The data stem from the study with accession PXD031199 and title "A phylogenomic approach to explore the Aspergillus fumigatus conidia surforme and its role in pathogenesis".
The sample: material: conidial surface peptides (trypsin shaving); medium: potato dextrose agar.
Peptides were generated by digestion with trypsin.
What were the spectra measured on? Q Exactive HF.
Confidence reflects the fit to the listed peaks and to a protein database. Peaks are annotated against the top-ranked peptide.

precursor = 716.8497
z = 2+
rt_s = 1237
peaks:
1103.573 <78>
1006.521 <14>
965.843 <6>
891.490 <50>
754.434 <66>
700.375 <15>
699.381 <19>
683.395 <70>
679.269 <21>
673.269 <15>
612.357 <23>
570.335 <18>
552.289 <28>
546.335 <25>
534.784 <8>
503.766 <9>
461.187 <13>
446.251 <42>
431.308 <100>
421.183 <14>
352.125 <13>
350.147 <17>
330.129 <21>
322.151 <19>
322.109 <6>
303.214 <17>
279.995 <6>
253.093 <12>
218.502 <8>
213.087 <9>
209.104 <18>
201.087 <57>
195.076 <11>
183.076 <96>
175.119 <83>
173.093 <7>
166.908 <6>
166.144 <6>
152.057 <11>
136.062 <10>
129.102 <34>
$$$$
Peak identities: 173.09 = a2+; 175.12 = y1+; 183.08 = b2-H2O+; 201.09 = b2+; 209.10 = internal HA; 213.09 = internal PD; 253.09 = internal DH; 303.21 = y2+; 330.13 = b3+; 350.15 = internal PDH; 421.18 = internal PDHA; 431.31 = y3+; 446.25 = y7++; 461.19 = internal DHAH; 503.77 = y8++; 546.34 = y4+; 552.29 = y9++; 673.27 = internal PDHAHD; 679.27 = b6+; 683.40 = y5+; 754.43 = y6+; 891.49 = y7+; 1006.52 = y8+; 1103.57 = y9+
Best hit: (ac)-SAEPDHAHDKKR (confidence 99%)
Modifications: acetylation on the N-terminus
Theoretical neutral mass: 1431.6855 Da
Error: -0.4 ppm
Neutral mass: 1431.685 Da
Order not shown by the fragments: S1-A2